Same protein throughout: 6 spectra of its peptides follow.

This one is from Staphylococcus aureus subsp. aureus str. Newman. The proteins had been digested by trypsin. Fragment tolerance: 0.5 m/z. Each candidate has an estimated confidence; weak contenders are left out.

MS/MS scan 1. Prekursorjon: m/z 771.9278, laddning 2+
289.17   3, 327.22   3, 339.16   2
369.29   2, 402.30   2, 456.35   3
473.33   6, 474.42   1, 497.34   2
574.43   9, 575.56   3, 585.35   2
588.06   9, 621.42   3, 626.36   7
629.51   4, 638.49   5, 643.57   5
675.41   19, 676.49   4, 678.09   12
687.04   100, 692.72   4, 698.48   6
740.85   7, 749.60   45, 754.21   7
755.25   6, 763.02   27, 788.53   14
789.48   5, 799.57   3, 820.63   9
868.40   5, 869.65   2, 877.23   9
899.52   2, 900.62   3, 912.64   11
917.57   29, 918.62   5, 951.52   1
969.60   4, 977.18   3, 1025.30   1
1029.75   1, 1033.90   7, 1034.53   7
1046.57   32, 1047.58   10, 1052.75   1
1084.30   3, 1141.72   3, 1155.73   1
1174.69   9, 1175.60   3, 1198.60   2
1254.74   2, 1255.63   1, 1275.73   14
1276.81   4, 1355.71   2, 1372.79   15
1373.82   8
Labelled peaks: 289.17 [y2]; 369.29 [b3]; 402.30 [y3]; 456.35 [y4-NH3]; 473.33 [y4]; 474.42 [y4 13C]; 497.34 [b4]; 574.43 [y5]; 575.56 [y5 13C]; 588.06 [y10++]; 626.36 [b5]; 638.49 [y11++]; 675.41 [y6]; 676.49 [y6 13C]; 678.09 [y12-H2O++]; 687.04 [y12++]; 763.02 [precursor-H2O++]; 788.53 [y7]; 789.48 [y7 13C]; 868.40 [b7]; 899.52 [y8-H2O]; 900.62 [y8-NH3]; 917.57 [y8]; 918.62 [y8 13C]; 951.52 [b8-H2O]; 969.60 [b8]; 1046.57 [y9]; 1047.58 [y9 13C]; 1141.72 [b10]; 1174.69 [y10]; 1175.60 [y10 13C]; 1254.74 [b11]; 1255.63 [b11 13C]; 1275.73 [y11]; 1276.81 [y11 13C]; 1355.71 [y12-NH3]; 1372.79 [y12]; 1373.82 [y12 13C]
Candidates, best first:
1. (cam)-IPTKEEITTAINR	strong, 85%

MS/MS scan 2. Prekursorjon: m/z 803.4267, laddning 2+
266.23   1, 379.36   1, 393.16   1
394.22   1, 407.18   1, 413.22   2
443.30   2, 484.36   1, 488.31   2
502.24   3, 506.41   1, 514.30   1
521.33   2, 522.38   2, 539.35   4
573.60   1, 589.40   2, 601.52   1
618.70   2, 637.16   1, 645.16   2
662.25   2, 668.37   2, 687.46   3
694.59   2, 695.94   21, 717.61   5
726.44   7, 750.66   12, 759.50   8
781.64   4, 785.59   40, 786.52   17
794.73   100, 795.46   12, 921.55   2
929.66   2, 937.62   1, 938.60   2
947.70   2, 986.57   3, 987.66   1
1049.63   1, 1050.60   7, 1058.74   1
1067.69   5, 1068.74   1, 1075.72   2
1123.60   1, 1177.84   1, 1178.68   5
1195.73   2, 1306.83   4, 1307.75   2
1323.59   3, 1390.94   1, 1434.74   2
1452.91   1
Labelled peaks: 443.30 [b4-NH3]; 521.33 [y4-H2O]; 522.38 [y4-NH3]; 539.35 [y4]; 695.94 [y11++]; 726.44 [b12++]; 781.64 [y6]; 794.73 [precursor-H2O++]; 929.66 [y7-H2O]; 938.60 [b8]; 1050.60 [b9-NH3]; 1067.69 [b9]; 1068.74 [b9 13C]; 1178.68 [b10-NH3]; 1195.73 [b10]; 1306.83 [b11-NH3]; 1307.75 [b11-NH3 13C]; 1434.74 [b12-NH3]
Candidates, best first:
1. QSPFAQR(+10)IEQQQK(+8)	very strong, 99%

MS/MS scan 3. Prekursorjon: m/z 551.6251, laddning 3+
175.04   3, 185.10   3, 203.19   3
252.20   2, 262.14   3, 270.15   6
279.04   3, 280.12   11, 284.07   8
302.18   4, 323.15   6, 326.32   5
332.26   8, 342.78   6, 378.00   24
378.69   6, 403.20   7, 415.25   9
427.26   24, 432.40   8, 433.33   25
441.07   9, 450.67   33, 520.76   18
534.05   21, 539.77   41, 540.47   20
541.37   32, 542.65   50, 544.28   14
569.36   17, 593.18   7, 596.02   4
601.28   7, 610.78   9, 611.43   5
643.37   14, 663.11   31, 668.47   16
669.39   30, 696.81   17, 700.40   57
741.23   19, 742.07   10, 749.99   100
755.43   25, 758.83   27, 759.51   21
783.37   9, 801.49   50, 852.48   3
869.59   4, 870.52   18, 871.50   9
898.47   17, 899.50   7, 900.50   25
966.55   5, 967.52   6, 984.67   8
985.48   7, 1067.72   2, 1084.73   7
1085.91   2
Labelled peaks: 270.15 [y2]; 280.12 [b2]; 415.25 [y3-H2O]; 427.26 [b3]; 433.33 [y3]; 541.37 [b4]; 542.65 [b9++]; 569.36 [y4]; 610.78 [b10++]; 668.47 [y5]; 669.39 [b5]; 749.99 [b12++]; 755.43 [y6]; 783.37 [b6]; 852.48 [y7-H2O]; 870.52 [y7]; 871.50 [y7 13C]; 898.47 [b7]; 899.50 [b7 13C]; 966.55 [y8-H2O]; 984.67 [y8]
Candidates, best first:
1. R(+10)LFNQNDSVK(+8)YDK(+8)	very strong, 99%

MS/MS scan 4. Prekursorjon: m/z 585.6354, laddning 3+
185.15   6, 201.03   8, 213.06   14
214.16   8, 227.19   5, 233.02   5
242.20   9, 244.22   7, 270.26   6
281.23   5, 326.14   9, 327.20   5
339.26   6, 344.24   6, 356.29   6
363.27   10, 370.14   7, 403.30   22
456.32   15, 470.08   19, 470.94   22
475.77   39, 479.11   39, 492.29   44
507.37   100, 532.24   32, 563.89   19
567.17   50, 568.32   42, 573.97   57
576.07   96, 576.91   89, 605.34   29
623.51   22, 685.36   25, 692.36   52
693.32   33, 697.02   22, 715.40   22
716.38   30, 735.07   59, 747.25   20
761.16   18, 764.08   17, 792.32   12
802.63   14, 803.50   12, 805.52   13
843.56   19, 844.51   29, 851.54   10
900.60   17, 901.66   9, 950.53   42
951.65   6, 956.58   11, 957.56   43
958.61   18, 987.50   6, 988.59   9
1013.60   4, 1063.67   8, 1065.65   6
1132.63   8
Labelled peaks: 185.15 [b2]; 244.22 [y2-H2O]; 363.27 [y3]; 403.30 [y7++]; 475.77 [b9++]; 492.29 [y4]; 532.24 [b10++]; 576.07 [b11++]; 605.34 [y5]; 623.51 [b12-H2O++]; 692.36 [y6]; 697.02 [b13++]; 747.25 [b14++]; 805.52 [y7]; 851.54 [b8]; 950.53 [b9]; 951.65 [b9 13C]; 1063.67 [b10]; 1132.63 [b11-H2O]
Candidates, best first:
1. AIHDLDADVISIETSR	very strong, 99%

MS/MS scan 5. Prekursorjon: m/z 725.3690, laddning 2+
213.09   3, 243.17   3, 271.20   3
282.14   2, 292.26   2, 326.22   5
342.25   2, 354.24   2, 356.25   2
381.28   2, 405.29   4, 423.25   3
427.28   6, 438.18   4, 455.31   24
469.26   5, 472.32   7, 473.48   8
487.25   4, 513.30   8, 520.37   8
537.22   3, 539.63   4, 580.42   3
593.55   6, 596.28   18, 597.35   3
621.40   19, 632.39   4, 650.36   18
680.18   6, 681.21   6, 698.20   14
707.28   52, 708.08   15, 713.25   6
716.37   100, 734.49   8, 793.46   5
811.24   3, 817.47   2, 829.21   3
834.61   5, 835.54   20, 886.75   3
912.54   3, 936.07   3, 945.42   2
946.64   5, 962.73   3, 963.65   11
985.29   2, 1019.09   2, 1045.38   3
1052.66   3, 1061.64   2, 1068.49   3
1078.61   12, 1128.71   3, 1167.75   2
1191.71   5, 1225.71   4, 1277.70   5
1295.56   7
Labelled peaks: 292.26 [y2]; 354.24 [b3-H2O]; 405.29 [y3]; 469.26 [b4-H2O]; 487.25 [b4]; 520.37 [y4]; 596.28 [y10++]; 621.40 [y5]; 734.49 [y6]; 817.47 [y7-H2O]; 835.54 [y7]; 912.54 [b8-H2O]; 946.64 [y8-NH3]; 963.65 [y8]; 1045.38 [b9]; 1061.64 [y9-NH3]; 1078.61 [y9]; 1191.71 [y10]; 1277.70 [b11-H2O]; 1295.56 [b11]
Candidates, best first:
1. EELDQTLTDLHK(+8)	very strong, 99%

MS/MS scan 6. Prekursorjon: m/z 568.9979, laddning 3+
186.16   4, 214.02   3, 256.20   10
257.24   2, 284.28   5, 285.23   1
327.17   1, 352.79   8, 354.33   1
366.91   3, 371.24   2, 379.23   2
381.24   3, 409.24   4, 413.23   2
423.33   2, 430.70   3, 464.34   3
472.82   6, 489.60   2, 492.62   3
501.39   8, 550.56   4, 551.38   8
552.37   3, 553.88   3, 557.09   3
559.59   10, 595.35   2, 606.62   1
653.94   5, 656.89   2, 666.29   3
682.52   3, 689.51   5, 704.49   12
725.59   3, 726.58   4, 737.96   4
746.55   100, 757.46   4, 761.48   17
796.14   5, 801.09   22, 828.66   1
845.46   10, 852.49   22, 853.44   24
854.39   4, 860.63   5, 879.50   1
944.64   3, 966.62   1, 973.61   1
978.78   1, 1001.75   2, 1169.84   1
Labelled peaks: 186.16 [a2]; 214.02 [b2]; 352.79 [y6++]; 366.91 [b7++]; 423.33 [b8++]; 472.82 [b9++]; 501.39 [b10++]; 653.94 [y12++]; 689.51 [y13++]; 704.49 [y6]; 746.55 [y14++]; 761.48 [y7]; 796.14 [y15++]; 845.46 [b8]; 860.63 [y8]; 944.64 [b9]; 973.61 [y9]; 1169.84 [y11]
Candidates, best first:
1. NVNAHPVIVGPITFVK	very strong, 99%

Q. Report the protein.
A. 5-methyltetrahydropteroyltriglutamate--homocysteine methyltransferase (metE, A6QE38).

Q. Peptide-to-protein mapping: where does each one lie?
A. EELDQTLTDLHK (35-46), NVNAHPVIVGPITFVK (148-163), RLFNQNDSVKYDK (356-368), QSPFAQRIEQQQK (396-408), AIHDLDADVISIETSR (642-657), IPTKEEITTAINR (687-699).

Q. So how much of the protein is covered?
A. Residues covered: 83; residues in the protein: 742; coverage: 11%.